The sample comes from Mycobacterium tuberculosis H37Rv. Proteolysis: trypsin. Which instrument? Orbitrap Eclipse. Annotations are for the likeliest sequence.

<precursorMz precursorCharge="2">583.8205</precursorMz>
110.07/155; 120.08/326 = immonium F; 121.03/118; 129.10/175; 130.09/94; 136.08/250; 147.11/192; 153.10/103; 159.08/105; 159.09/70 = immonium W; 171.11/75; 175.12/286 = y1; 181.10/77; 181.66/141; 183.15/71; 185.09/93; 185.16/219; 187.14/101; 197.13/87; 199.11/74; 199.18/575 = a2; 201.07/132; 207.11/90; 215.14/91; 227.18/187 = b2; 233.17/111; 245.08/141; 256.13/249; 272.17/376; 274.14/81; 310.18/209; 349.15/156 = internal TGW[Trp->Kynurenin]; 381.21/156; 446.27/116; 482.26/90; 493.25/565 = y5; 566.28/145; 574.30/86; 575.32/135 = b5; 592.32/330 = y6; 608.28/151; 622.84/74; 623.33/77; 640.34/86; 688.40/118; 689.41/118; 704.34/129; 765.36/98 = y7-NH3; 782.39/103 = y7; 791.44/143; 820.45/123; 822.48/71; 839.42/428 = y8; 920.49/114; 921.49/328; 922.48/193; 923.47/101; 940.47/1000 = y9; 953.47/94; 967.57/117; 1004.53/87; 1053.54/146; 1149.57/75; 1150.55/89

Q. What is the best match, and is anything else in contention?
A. LLTGW[Trp->Kynurenin]VGGGFR - high, 90%